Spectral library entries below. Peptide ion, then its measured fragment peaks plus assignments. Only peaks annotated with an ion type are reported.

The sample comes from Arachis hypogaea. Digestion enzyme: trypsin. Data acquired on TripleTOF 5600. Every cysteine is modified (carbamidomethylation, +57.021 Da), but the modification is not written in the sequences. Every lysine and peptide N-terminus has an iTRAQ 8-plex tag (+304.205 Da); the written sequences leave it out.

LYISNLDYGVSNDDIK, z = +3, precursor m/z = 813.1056
136.076/67 [Imm-Y] 202.082/20 [SN internal] 221.090/5 [YG internal] 228.133/5 [NL internal]
230.075/6 [ND internal] 251.104/11 [DY-CO internal] 279.098/7 [DY internal] 317.107/5 [SND internal]
336.119/6 [DYG internal] 390.297/11 [a1] 418.294/100 [b1] 432.137/10 [SNDD internal]
451.316/74 [y1] 553.363/21 [a2] 564.400/34 [y2] 581.357/90 [b2]
666.438/8 [a3] 679.428/23 [y3] 694.444/63 [b3] 763.475/9 [b4-H2O]
781.477/15 [b4] 794.454/15 [y4] 877.513/6 [b5-H2O] 895.520/47 [b5]
908.492/4 [y5] 995.533/38 [y6] 1008.597/5 [b6] 1106.593/5 [b7-NH3]
1123.631/69 [b7] 1151.626/5 [y8] 1343.710/20 [b9]
Posterior probability: 99%